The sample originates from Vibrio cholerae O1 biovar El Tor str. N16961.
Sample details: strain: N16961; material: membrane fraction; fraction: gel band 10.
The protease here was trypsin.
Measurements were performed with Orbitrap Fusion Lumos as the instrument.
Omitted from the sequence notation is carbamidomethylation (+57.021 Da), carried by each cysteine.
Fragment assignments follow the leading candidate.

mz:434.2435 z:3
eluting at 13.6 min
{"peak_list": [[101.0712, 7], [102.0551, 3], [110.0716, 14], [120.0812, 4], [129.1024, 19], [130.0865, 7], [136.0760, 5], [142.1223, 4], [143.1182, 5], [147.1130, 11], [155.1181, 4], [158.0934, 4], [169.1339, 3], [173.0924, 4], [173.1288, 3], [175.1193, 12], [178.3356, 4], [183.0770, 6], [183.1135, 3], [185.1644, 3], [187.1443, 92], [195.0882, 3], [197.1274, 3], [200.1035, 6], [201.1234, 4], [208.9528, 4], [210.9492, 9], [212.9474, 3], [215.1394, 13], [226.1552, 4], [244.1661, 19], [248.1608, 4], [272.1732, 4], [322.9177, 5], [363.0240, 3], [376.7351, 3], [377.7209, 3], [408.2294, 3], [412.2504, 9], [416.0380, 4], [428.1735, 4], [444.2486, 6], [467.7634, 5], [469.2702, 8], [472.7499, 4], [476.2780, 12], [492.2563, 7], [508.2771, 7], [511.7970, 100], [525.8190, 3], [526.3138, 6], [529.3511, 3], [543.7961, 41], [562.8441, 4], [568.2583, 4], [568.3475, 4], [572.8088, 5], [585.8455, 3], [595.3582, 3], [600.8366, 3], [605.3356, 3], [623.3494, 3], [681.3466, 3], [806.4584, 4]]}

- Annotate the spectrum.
  y1 (175.1193); y2 (272.1732); y7++ (444.2486); y8++ (508.2771); y9++ (543.7961); b2 (215.1394); y1-NH3 (158.0934); y7-CH4SO++ (412.2504); y8-CH4SO++ (476.2780); y9-CH4SO++ (511.7970); b2-H2O (197.1274); a2 (187.1443); imm(Q) (101.0712)

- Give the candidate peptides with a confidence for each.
  TIAQAM[+15.9949]QIRPR
Estimated confidence: firm, 98%

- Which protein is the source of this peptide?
  UDP-glucose 4-epimerase (VC_0262, Q9KV94), residues 248 to 258.

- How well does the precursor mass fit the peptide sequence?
  Theory gives m/z 434.2433; the error is then +0.4 ppm.

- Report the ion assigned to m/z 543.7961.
  It is y9++ at m/z 543.7961: the last 9 residues (AQAMQIRPR), charge 2+.

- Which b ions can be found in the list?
  b2.